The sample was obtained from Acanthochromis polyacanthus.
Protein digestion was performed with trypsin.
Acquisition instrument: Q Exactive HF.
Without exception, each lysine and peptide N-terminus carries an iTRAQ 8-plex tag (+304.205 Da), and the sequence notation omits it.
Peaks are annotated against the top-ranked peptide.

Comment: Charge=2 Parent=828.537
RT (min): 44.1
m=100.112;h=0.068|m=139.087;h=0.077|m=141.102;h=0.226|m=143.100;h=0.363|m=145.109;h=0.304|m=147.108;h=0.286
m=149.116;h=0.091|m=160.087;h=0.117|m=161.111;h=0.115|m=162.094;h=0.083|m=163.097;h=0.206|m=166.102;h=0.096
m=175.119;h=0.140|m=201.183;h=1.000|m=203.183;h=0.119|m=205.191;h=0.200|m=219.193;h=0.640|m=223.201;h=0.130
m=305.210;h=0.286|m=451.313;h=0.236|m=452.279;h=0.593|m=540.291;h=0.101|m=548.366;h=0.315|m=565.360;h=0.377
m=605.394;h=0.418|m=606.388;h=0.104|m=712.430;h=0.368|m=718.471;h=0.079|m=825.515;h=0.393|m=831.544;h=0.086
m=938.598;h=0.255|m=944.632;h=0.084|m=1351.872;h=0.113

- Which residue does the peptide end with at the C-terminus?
  Lysine, symbol K.

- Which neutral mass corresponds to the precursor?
  First m/z − 1.00728, then × 2: 1655.059 Da.

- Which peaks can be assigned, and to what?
  451.313 y1 +K, 548.366 y2 +P, 605.394 y3 +G, 718.471 y4 +L, 831.544 y5 +L, 944.632 y6 +I, 452.279 b1 +F, 565.360 b2 +L, 712.430 b3 +F, 825.515 b4 +I, 938.598 b5 +L, 305.210 whole tag

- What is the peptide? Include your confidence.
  {"FLFILLGPK": "99%"}

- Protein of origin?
  Anion exchange protein (A0A3Q1F0I9), residues 318 to 326 (other genes whose proteins hold it: 1).